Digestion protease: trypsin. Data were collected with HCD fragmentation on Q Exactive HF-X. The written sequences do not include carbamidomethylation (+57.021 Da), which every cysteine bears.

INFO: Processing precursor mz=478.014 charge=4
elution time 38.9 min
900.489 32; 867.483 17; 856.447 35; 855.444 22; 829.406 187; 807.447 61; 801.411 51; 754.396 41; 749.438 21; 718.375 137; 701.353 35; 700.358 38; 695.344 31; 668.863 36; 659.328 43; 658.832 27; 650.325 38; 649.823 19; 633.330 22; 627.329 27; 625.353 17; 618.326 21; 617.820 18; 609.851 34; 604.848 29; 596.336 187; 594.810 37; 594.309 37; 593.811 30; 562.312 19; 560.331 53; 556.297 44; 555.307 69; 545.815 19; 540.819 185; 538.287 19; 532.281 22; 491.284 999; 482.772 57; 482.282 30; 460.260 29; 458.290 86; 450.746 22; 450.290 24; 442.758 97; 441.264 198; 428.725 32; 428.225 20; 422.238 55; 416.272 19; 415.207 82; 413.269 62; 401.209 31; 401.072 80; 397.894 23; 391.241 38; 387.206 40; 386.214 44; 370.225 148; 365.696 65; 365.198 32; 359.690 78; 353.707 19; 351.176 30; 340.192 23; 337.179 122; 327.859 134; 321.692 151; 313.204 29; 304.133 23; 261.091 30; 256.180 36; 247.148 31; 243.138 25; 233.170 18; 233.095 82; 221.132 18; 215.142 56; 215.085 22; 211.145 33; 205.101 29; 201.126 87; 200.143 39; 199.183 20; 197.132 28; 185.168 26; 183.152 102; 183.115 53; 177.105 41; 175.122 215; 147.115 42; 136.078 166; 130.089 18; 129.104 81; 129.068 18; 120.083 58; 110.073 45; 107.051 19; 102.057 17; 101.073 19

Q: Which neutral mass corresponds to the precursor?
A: 1908.027 Da, the result of (m/z minus 1.00728) times 4.

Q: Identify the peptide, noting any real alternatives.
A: RVGGANYQ[-17.0265]VPIEVRPDR
Estimated probability: 0.90
Runners-up: none

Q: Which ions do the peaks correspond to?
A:
* 101.073 = GA-CO internal
* 102.057 = imm E
* 120.083 = b2-NH3^2+
* 129.068 = GA internal
* 136.078 = imm Y
* 175.122 = y1
* 177.105 = b4-NH3^2+
* 183.152 = PI-CO internal
* 197.132 = VP internal
* 211.145 = PI internal
* 215.142 = IE-CO internal
* 221.132 = b5^2+
* 243.138 = IE internal
* 256.180 = b2
* 313.204 = b3
* 321.692 = y5^2+
* 327.859 = y8^3+
* 340.192 = PIE internal
* 351.176 = b7-NH3^2+
* 359.690 = b7^2+
* 370.225 = b4
* 386.214 = y6^2+
* 387.206 = y3
* 397.894 = y10^3+
* 413.269 = a5
* 415.207 = b8^2+
* 441.264 = b5
* 442.758 = y7^2+
* 482.282 = y8-H2O^2+
* 482.772 = y8-NH3^2+
* 491.284 = y8^2+
* 540.819 = y9^2+
* 555.307 = b6
* 596.336 = y10^2+
* 625.353 = y5-NH3
* 668.863 = y11-H2O^2+
* 700.358 = b7-H2O
* 701.353 = b7-NH3
* 718.375 = b7
* 754.396 = y6-NH3
* 801.411 = a8
* 829.406 = b8
* 867.483 = y7-NH3

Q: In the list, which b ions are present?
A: b2, b3, b4, b5, b6, b7 and b8.

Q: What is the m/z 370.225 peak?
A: m/z 370.225, ion b4, the first 4 residues (RVGG), charge 1+.

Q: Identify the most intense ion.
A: Ion y8^2+ is the peak at m/z 491.284: the last 8 residues (PIEVRPDR), charge 2+.

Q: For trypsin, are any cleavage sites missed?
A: The chain stayed uncut after R1, which makes 1.